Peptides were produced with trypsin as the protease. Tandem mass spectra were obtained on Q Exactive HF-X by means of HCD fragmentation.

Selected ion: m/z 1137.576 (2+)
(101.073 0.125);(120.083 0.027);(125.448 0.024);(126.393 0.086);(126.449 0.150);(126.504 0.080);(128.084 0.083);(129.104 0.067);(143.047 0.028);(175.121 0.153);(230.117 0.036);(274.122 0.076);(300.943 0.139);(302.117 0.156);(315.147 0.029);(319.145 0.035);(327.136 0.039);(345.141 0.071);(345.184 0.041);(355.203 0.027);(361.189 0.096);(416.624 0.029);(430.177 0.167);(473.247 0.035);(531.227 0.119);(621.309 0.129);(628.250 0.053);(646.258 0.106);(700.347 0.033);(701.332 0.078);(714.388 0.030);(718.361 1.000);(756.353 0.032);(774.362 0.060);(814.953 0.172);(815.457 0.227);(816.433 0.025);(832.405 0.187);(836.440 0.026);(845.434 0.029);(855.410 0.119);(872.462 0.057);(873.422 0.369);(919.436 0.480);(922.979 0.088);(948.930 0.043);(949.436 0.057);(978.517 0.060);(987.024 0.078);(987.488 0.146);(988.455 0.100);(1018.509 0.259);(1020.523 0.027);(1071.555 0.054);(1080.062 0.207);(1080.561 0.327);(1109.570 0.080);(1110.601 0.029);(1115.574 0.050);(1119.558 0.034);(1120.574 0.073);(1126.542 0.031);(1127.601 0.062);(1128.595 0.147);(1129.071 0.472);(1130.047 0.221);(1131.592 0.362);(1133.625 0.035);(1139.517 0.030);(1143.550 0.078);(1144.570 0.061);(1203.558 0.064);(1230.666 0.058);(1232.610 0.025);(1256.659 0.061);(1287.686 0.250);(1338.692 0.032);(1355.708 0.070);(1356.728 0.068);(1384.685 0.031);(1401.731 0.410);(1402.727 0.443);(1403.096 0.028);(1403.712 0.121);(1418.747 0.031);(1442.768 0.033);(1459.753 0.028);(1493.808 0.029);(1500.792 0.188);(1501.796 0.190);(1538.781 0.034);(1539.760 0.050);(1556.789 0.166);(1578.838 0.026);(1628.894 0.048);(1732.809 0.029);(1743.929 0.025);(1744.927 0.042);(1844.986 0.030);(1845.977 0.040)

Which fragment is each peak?
- y1, 175.121
- y3, 361.189
- y5, 621.309
- y6, 718.361
- y7, 832.405
- y8, 919.436
- y9, 1018.509
- y10, 1131.592
- y11, 1230.666
- y12, 1287.686
- y13, 1401.731
- y14, 1500.792
- y15, 1628.894
- y15^2+, 814.953
- y16, 1743.929
- y16^2+, 872.462
- y17, 1844.986
- y18^2+, 987.024
- y19^2+, 1080.062
- b2, 302.117
- b3, 430.177
- b4, 531.227
- b5, 646.258
- b7, 873.422
- b10, 1143.550
- b12, 1355.708
- b14, 1556.789
- y6-H2O, 700.347
- y6-NH3, 701.332
- y18-NH3^2+, 978.517
- y19-NH3^2+, 1071.555
- b5-H2O, 628.250
- b7-H2O, 855.410
- b10-NH3, 1126.542
- b12-NH3, 1338.692
- b14-H2O, 1538.781
- b14-NH3, 1539.760
- a2, 274.122
- precursor-NH3^2+, 1129.071
- internal QT, 230.117
- internal WQ, 315.147
- internal TDK, 345.184
- imm(Q), 101.073
- y15^2+ isotope, 815.457
- y19^2+ isotope, 1080.561
- y13 isotope, 1402.727
- y14 isotope, 1501.796
- y16 isotope, 1744.927
- y17 isotope, 1845.977

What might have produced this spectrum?
  DWQTDKVNGVLVSNPPYGER (secure, 99%)

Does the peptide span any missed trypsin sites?
Yes: after K6 (1 in all).